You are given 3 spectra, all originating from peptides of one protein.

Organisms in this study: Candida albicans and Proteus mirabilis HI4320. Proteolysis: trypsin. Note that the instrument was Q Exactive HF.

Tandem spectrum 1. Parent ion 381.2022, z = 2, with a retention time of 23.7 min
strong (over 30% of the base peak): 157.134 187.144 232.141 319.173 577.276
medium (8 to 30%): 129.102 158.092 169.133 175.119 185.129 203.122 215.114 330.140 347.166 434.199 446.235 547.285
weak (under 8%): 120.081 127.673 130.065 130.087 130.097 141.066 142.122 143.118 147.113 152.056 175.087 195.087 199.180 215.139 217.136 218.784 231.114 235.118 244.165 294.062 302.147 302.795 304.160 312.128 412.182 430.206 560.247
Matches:
  AIMVN[+0.9840]GR (near certain, 99%)
Assigned peaks: 157.13 = a2 | 158.09 = y1-17 | 175.12 = y1 | 185.13 = b2 | 215.11 = y2-17 | 232.14 = y2 | 330.14 = y3-17 | 347.17 = y3 | 446.24 = y4 | 560.25 = y5-17 | 577.28 = y5

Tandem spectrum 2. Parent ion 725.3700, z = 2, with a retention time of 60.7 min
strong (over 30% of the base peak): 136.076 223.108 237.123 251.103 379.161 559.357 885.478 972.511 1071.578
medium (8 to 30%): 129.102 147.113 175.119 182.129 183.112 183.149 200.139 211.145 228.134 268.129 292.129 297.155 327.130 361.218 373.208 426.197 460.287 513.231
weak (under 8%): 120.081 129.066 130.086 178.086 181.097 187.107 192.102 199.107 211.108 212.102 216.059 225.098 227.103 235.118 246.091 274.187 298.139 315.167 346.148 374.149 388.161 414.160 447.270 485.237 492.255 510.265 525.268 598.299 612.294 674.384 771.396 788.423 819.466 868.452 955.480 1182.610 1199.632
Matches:
  SYQVSPNDVVSVR (near certain, 99%)
Assigned peaks: 136.08 = imm. Y | 175.12 = y1 | 187.11 = int VS | 200.14 = int QV-28 | 212.10 = int PN | 223.11 = a2 | 228.13 = int QV | 251.10 = b2 | 274.19 = y2 | 292.13 = int YQ | 297.16 = int QVS-18 | 315.17 = int QVS | 327.13 = int PND | 361.22 = y3 | 379.16 = b3 | 414.16 = int SPND | 426.20 = int PNDV | 460.29 = y4 | 525.27 = int PNDVV | 559.36 = y5 | 612.29 = int PNDVVS | 674.38 = y6 | 771.40 = y7-17 | 788.42 = y7 | 868.45 = y8-17 | 885.48 = y8 | 955.48 = y9-17 | 972.51 = y9 | 1071.58 = y10 | 1182.61 = y11-17 | 1199.63 = y11

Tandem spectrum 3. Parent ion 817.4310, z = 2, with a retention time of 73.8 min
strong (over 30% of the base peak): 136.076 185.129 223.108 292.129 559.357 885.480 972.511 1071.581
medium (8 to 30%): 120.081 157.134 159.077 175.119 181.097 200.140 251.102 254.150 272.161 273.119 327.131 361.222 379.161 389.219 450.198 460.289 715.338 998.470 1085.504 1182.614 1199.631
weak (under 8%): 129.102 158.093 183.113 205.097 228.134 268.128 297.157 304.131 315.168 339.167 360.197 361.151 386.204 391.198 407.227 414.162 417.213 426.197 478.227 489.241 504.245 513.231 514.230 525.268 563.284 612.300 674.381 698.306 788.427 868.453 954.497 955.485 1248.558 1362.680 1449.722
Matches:
  IASYQVSPNDVVSVR (near certain, 99%)
Assigned peaks: 136.08 = imm. Y | 157.13 = a2 | 158.09 = y1-17 | 159.08 = int AS | 175.12 = y1 | 185.13 = b2 | 200.14 = int QV-28 | 223.11 = int SY-28 | 228.13 = int QV | 251.10 = int SY | 254.15 = b3-18 | 272.16 = b3 | 292.13 = int YQ | 297.16 = int QVS-18 | 315.17 = int QVS | 327.13 = int PND | 361.15 = int SYQ-18 | 361.22 = y3 | 379.16 = int SYQ | 386.20 = y7-17^2 | 391.20 = int YQV | 414.16 = int SPND | 417.21 = b4-18 | 426.20 = int PNDV | 450.20 = int ASYQ | 460.29 = y4 | 478.23 = int SYQV | 525.27 = int PNDVV | 559.36 = y5 | 563.28 = b5 | 612.30 = int PNDVVS | 674.38 = y6 | 788.43 = y7 | 868.45 = y8-17 | 885.48 = y8 | 954.50 = y9-18 | 955.49 = y9-17 | 972.51 = y9 | 1071.58 = y10 | 1182.61 = y11-17 | 1199.63 = y11 | 1449.72 = y13

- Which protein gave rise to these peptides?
  Small ribosomal subunit protein uS4 (rpsD, B4F1K8, Proteus mirabilis).

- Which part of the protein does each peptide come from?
  AIMVNGR (122-128), IASYQVSPNDVVSVR (132-146), SYQVSPNDVVSVR (134-146).

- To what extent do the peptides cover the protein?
  They cover 22 of 206 residues (11%).